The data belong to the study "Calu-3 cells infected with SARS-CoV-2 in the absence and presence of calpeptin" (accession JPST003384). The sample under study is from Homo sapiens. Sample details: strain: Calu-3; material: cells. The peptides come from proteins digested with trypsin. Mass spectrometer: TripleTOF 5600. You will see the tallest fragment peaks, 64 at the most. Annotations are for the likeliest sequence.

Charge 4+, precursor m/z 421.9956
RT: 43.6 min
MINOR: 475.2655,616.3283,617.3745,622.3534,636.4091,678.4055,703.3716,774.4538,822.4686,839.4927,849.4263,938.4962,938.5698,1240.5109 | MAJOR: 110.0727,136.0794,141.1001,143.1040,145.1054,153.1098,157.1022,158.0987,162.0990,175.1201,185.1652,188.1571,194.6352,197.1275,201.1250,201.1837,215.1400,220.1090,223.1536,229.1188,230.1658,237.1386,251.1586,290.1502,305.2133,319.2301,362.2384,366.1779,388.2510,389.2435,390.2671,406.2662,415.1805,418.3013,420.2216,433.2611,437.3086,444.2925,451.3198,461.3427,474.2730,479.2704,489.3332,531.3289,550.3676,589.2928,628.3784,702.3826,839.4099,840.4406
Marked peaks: 175.1201 = y1 | 290.1502 = y2 | 474.2730 = y4 | 589.2928 = y5 | 702.3826 = y6 | 420.2216 = y7^2 | 938.4962 = y8 | 406.2662 = b1 | 366.1779 = HID internal | 110.0727 = immonium H | 305.2133 = tag ion
Rank 1: (+304.21)-TVEIVHIDIADR (confidence 99%)
Chemical formula: C67[13C]7H125N20[15N]O23
Calculated monoisotopic mass: 1683.9462 Da
Error: +4.2 ppm
Cleavages seen: 8 of 11
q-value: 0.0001
Protein match: Phosphatidylinositol transfer protein beta isoform (PITPNB, P48739)
Taxon: Homo sapiens
Order taken from the database: V2-I4, I9-A10